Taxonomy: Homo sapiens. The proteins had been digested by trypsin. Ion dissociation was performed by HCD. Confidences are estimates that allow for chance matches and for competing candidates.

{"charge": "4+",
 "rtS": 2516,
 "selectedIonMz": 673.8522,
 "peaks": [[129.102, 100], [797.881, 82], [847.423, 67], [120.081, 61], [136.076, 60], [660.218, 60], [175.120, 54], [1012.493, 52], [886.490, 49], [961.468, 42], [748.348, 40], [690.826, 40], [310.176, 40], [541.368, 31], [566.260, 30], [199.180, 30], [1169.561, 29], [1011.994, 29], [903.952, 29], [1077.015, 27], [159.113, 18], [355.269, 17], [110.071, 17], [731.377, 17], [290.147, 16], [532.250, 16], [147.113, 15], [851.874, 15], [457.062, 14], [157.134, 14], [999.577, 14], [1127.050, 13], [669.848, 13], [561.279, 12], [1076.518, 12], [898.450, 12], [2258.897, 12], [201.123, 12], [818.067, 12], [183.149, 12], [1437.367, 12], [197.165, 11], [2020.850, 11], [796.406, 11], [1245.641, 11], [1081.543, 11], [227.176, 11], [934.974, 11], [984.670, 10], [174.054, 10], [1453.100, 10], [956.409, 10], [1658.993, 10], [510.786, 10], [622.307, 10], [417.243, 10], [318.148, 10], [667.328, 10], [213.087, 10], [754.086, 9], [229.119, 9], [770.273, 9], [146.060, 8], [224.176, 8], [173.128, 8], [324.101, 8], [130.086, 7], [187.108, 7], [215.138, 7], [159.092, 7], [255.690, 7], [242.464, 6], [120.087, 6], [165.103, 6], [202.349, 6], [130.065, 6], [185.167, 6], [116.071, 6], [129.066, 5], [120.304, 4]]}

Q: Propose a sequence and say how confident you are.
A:
1. KLISVETDIVVDHYKEEKFEDR | 0.99

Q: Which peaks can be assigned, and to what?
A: y1 = 175.120, y2 = 290.147, y4 = 566.260, y7^3 = 318.148, y9^2 = 622.307, y10^2 = 690.826, y11^2 = 748.348, y12^2 = 797.881, y12^3 = 532.250, y13^2 = 847.423, y14^2 = 903.952, y15^2 = 961.468, y16^2 = 1011.994, y17^2 = 1076.518, y19^2 = 1169.561, b3 = 355.269, b5 = 541.368, b8 = 886.490, b9 = 999.577, b2-H2O = 224.176, int(SV-CO) = 159.113, int(IS-CO) = 173.128, int(SV) = 187.108, int(LI-CO) = 199.180, int(IS) = 201.123, int(LI) = 227.176, int(VE) = 229.119, imm H = 110.071, imm F = 120.081, imm Y = 136.076, y16^2 M+1 = 1012.493, y17^2 M+1 = 1077.015

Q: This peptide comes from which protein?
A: Heat shock protein 75 kDa, mitochondrial (TRAP1, Q12931), residues 546 to 567.